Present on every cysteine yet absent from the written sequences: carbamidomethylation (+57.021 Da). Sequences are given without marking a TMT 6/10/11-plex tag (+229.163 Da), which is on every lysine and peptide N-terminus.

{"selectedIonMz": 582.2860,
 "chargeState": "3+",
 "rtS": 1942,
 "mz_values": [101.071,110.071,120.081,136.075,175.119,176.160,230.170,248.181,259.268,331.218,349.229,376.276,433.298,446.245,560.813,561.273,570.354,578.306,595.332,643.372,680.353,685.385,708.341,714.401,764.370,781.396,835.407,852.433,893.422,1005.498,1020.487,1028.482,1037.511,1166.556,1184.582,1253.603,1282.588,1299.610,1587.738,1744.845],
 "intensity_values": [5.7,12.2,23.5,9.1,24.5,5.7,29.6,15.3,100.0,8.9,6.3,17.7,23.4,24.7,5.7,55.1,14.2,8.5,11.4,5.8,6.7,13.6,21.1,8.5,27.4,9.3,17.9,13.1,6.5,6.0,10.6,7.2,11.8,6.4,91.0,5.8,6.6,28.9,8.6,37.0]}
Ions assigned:
m/z 101.07: imm. Q
m/z 120.08: imm. F
m/z 136.08: imm. Y
m/z 175.12: y1
m/z 230.17: cleaved tag
m/z 331.22: b1
m/z 446.25: b2
m/z 561.27: b3
m/z 578.31: y4-NH3
m/z 595.33: y4
m/z 708.34: b4
m/z 764.37: y6-NH3
m/z 781.40: y6
m/z 835.41: y7-NH3
m/z 852.43: y7
m/z 893.42: b6
m/z 1020.49: y9-NH3
m/z 1037.51: y9
m/z 1184.58: y10
m/z 1282.59: y11-NH3
m/z 1299.61: y11
m/z 1744.85: p
Candidate: TN[Deamidated]N[Deamidated]FGQAGETYRR
Posterior probability: 0.98
Mods: deamidation on N2 and deamidation on N3 | Chemical formula: C71[13C]4H114N21[15N]O26 | Calculated monoisotopic mass: 1743.8379 Da | Mass error: -1.0 ppm | Matched intensity: 64% | Bond coverage: 8 of 12 | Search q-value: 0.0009 | From protein: Catalase X (katX, P94377) | Position in protein: 454-466 | Protein's organism: Bacillus subtilis | Measured neutral mass: 1743.836 Da

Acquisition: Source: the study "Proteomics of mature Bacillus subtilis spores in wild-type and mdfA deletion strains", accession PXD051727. The sample material stems from Bacillus subtilis PY79. Experimental condition: strain: PY79; material: mature spores; extract: high pH reversed-phase peptide fraction; fraction: 2. Digest: trypsin. The measurements were made on Orbitrap Fusion.